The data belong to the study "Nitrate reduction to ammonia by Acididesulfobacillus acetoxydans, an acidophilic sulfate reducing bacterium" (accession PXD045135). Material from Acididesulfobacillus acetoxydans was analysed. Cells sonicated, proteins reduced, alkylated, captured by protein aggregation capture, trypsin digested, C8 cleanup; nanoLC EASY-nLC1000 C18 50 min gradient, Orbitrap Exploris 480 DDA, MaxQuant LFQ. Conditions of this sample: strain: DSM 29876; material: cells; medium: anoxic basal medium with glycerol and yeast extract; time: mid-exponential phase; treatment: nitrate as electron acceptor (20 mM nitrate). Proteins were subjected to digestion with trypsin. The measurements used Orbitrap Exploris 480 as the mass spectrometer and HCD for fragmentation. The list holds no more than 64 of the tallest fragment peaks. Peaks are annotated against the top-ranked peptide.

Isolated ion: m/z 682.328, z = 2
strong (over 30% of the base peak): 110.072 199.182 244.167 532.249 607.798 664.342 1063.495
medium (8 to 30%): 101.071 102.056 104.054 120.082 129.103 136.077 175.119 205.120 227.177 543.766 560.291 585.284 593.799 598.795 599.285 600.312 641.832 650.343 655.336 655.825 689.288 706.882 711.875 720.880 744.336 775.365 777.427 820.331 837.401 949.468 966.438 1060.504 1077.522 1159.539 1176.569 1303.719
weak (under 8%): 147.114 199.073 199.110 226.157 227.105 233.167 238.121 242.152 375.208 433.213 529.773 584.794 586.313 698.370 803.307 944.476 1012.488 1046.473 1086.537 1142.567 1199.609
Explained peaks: 205.120 y2+ +VS | 1046.473 y10+ | 433.213 b4+ | 775.365 b7+ +LND | 1159.539 b11+ | 1012.488 b10-H2O+ | 233.167 a2+ | 102.056 imm E | 120.082 imm F
First choice: IFGDLNDPASEVS [70%]
Neutral mass: 1362.641 Da